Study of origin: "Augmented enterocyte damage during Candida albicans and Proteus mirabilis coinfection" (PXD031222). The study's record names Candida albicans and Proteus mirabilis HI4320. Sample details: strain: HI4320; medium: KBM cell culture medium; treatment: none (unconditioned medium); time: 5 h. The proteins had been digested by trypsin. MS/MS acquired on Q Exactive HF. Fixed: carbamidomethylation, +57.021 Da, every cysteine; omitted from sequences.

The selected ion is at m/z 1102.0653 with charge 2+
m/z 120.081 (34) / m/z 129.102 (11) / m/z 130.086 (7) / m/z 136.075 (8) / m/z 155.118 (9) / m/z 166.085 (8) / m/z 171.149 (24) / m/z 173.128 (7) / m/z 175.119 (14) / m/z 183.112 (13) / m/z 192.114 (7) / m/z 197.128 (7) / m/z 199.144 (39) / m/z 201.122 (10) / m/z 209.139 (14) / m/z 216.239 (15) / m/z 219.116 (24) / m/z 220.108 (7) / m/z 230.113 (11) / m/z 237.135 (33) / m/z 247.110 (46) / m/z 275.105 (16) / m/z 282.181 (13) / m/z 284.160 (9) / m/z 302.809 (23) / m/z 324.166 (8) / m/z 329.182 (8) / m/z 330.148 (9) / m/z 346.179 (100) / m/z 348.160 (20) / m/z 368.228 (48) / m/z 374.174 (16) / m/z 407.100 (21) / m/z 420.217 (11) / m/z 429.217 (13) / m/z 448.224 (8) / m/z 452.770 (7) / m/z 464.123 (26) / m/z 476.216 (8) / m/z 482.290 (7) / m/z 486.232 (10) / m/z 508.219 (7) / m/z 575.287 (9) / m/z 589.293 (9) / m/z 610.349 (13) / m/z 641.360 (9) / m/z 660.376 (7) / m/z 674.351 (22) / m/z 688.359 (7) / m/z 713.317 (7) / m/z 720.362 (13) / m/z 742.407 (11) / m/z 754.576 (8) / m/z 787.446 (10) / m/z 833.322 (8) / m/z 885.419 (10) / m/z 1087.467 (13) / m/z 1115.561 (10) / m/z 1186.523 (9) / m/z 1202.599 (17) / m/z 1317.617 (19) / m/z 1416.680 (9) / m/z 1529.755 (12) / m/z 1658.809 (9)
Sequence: VVM[Oxidation]VTGALVDSGTTNTSSVHVL
Estimated probability: 0.90
Molecular formula: C93H159N25O34S | Precursor error: -1.9 ppm | Explained intensity: 40% | Backbone bonds with an ion: 10 of 21 | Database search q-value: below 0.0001 | Species: Proteus mirabilis
Fragment ions:
m/z 368.228: y3
m/z 641.360: y6
m/z 742.407: y7
m/z 1115.561: y11
m/z 1202.599: y12
m/z 1317.617: y13
m/z 1416.680: y14
m/z 199.144: b2
m/z 346.179: b3
m/z 674.351: b7
m/z 282.181: b3-CH4SO
m/z 610.349: b7-CH4SO
m/z 171.149: a2
m/z 230.113: int TGA
m/z 324.166: int SVH
m/z 329.182: int VTGA
m/z 330.148: int M[Oxidation]VT-H2O
m/z 348.160: int M[Oxidation]VT